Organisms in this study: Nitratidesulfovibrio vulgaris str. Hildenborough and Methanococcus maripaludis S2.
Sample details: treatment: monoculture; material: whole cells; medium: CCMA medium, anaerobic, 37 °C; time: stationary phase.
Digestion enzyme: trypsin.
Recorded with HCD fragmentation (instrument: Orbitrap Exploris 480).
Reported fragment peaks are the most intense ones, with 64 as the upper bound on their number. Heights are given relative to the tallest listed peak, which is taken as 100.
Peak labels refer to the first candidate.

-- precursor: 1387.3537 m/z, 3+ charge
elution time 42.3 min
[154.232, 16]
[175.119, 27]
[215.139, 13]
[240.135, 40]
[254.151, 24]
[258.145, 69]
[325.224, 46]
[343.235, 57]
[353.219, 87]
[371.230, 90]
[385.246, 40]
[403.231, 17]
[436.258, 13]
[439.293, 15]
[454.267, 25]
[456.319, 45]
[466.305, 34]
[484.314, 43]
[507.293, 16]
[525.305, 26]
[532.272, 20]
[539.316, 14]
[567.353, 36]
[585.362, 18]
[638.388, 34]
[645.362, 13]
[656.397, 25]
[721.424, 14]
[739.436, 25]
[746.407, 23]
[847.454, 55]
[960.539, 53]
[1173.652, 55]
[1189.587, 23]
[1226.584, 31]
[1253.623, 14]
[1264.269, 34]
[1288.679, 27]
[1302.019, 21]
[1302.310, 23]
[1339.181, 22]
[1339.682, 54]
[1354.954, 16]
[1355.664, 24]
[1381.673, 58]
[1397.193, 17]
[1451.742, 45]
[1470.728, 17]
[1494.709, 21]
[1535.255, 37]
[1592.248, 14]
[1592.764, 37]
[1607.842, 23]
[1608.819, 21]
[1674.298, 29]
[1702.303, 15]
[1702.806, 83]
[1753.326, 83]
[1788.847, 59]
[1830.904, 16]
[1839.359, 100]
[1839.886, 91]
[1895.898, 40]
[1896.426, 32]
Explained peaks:
m/z 175.12: y(1)
m/z 403.23: y(3)
m/z 532.27: y(4)
m/z 645.36: y(5)
m/z 746.41: y(6)
m/z 847.45: y(7)
m/z 960.54: y(8)
m/z 1173.65: y(10)
m/z 1288.68: y(11)
m/z 1451.74: y(12)
m/z 1607.84: y(14)
m/z 1339.18: y(23)++
m/z 1592.25: y(27)++
m/z 1702.30: y(29)++
m/z 258.15: b(3)
m/z 371.23: b(4)
m/z 484.31: b(5)
m/z 585.36: b(6)
m/z 656.40: b(7)
m/z 240.14: b(3)-H2O
m/z 353.22: b(4)-H2O
m/z 466.31: b(5)-H2O
m/z 567.35: b(6)-H2O
m/z 638.39: b(7)-H2O
m/z 739.44: b(8)-H2O
m/z 343.24: a(4)
m/z 456.32: a(5)
m/z 1381.67: parent-NH3+++
m/z 215.14: int. TI
m/z 385.25: int. GTII
m/z 1339.68: y(23)++ M+1
Candidate sequences:
- VGTIITATGYDEFDATKKEEYGYGVYDNVITTLEVER, 0.99
Molecular formula: C186H283N43O65
Calculated monoisotopic mass: 4159.0161 Da
Precursor error: +5.6 ppm
Bond coverage: 19 of 36
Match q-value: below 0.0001
Source protein: H(2)/formate:CoB-CoM heterodisulfide,ferredoxin reductase subunit A (hdrA, Q6LWL2)